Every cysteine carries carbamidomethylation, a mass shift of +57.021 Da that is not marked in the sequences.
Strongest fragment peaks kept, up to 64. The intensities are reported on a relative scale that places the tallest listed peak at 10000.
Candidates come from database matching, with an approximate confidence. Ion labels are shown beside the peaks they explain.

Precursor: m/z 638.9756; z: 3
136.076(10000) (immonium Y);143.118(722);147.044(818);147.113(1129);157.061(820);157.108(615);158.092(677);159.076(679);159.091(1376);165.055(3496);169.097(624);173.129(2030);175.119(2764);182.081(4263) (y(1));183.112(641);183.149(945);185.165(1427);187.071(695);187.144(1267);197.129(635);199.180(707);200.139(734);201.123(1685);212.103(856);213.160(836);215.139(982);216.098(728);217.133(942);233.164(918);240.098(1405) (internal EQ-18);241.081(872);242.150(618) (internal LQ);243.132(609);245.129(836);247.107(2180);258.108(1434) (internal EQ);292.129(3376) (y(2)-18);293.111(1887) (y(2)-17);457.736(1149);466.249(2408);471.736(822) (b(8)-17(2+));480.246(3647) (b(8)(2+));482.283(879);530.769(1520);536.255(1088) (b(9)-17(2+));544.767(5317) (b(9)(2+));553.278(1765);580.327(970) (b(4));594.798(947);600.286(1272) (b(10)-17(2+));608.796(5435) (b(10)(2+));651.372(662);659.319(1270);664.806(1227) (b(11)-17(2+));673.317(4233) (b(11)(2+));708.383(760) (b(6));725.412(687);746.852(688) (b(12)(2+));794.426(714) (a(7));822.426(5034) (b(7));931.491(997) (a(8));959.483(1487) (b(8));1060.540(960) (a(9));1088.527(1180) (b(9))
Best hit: RFYLAGNHEQEFLQY
Conf.: very high, 99%
Not ruled out: nothing close
Modified residues: none
Elemental formula: C89H123N23O25
Intensity explained: 56%
Backbone bonds with an ion: 9 of 14
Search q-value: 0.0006
Order not fixed by the main ion series: R1-L4, A5-G6, L13-Q14

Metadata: Enzyme used for proteolysis: trypsin. The technique used to fragment the peptides was HCD.